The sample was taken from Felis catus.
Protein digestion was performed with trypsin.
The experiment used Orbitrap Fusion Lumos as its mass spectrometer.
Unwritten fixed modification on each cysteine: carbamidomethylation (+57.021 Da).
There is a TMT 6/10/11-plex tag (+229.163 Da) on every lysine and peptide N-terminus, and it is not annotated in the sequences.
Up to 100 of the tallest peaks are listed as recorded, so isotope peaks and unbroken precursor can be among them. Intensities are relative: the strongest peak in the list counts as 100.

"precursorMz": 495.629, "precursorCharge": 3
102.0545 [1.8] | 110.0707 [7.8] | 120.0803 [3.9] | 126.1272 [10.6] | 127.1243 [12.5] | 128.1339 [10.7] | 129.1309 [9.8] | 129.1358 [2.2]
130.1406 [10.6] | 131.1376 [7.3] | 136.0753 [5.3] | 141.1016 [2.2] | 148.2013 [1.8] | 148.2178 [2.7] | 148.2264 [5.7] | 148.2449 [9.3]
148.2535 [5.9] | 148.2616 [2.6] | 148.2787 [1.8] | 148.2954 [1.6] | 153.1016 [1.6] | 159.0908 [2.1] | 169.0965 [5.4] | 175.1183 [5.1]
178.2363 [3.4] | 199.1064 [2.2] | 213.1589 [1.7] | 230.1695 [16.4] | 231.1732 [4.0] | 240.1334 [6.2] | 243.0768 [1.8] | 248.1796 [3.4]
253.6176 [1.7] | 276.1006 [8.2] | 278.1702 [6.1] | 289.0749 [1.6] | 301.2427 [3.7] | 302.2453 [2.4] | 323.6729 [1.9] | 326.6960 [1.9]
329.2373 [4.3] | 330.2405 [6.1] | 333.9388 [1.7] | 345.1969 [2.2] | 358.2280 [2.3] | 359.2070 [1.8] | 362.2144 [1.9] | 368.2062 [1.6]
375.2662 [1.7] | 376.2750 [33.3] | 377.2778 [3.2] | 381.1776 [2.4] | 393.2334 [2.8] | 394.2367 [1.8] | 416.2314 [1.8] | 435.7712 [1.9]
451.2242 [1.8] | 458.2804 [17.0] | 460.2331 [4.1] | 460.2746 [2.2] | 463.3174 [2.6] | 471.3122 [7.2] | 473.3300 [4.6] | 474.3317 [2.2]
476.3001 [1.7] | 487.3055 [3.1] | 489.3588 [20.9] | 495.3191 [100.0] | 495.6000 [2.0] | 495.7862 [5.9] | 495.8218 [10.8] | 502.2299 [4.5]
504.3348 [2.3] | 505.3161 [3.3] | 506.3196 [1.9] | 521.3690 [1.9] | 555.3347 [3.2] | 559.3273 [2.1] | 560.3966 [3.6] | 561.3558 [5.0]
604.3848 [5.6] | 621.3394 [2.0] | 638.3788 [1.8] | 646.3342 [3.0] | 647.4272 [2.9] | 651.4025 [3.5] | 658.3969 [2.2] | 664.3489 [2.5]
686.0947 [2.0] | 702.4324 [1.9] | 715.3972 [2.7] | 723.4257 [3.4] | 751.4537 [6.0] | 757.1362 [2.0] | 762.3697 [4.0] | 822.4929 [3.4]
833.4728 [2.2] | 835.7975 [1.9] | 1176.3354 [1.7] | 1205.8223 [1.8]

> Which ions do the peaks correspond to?
376.2750: y1 | 489.3588: y2 | 560.3966: y3 | 647.4272: y4 | 345.1969: b1 | 458.2804: b2 | 555.3347: b3 | 723.4257: b5 | 381.1776: int. PPAD | 230.1695: intact tag | 126.1272: tag reporter | 127.1243: tag reporter | 128.1339: tag reporter | 129.1309: tag reporter | 129.1358: tag reporter | 130.1406: tag reporter | 131.1376: tag reporter | 231.1732: intact tag isotope | 377.2778: y1 isotope

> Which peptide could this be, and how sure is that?
DLPPADSAIK
Conf.: 0.99

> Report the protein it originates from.
glutathione transferase (A0ABI7ZEY2), residues 256 to 265; number of other genes with the same peptide: 2.

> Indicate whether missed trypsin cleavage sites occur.
None were missed.

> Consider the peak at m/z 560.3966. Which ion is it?
That's y3 at m/z 560.3966, in other words the last 3 residues (AIK), charge 1+.